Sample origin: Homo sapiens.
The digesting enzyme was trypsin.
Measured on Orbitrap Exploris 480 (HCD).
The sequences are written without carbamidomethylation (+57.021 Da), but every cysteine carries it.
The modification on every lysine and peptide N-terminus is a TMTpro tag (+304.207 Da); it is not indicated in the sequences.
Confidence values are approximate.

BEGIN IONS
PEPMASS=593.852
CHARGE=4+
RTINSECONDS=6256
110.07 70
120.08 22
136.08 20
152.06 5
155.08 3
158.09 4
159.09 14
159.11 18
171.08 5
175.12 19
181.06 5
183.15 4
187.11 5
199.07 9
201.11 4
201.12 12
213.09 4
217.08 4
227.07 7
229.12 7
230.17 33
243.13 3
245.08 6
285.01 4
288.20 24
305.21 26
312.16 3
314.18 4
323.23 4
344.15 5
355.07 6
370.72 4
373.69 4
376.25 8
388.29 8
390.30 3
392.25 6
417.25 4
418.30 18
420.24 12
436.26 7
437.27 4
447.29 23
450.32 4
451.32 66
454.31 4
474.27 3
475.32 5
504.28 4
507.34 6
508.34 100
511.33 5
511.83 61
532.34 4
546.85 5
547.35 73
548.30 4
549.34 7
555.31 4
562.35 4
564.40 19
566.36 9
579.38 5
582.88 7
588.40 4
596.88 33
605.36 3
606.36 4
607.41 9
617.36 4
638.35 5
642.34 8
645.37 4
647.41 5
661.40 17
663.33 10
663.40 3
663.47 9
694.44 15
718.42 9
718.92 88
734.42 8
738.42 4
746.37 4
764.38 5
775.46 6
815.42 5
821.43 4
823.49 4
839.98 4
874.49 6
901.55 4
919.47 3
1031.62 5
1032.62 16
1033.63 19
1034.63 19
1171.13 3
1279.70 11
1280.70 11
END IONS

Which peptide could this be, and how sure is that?
LGKDAVEDLESVGK
Confidence in the match: very high

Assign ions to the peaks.
159.11	internal SV-CO
187.11	internal SV
199.07	internal ES-H2O
201.12	internal VE-CO
217.08	internal ES
227.07	internal ED-H2O
229.12	internal VE
243.13	internal LE
245.08	internal ED
305.21	tag ion
344.15	internal VED
390.30	a1
418.30	b1
451.32	y1
454.31	b3++
475.32	b2
508.34	y2
511.83	b4++
547.35	b5++
596.88	b6++
605.36	internal GKD
607.41	y3
661.40	b7++
694.44	y4
718.92	b8++
775.46	b9++
823.49	y5
839.98	b10++
874.49	b11-H2O++
1279.70	y9
1280.70	y9 iso1

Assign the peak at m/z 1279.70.
The signal at m/z 1279.70 is annotated y9: the last 9 residues (VEDLESVGK), charge 1+.